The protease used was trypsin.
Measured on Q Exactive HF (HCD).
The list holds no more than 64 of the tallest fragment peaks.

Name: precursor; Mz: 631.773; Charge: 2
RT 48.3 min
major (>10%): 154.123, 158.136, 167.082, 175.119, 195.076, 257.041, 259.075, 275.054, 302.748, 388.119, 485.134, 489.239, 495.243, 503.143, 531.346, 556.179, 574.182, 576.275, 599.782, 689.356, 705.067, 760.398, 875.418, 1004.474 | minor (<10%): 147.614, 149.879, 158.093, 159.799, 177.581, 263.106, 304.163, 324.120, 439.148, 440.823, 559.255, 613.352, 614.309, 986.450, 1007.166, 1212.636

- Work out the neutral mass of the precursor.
  In daltons, 1261.531, from (m/z − 1.00728) × 2.

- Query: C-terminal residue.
  Arginine, R.

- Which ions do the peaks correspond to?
  175.119 (y1), 304.163 (y2), 489.239 (y4), 576.275 (y5), 689.356 (y6), 760.398 (y7), 875.418 (y8), 1004.474 (y9), 259.075 (b2), 388.119 (b3), 503.143 (b4), 574.182 (b5), 158.093 (y1-NH3), 559.255 (y5-NH3), 986.450 (y9-H2O), 195.076 (b2-CH4SO), 324.120 (b3-CH4SO), 439.148 (b4-CH4SO), 485.134 (b4-H2O), 556.179 (b5-H2O)

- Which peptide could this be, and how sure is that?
  (pyro)-QM(ox)EDALSGQER
Confidence: 99%
Next best: -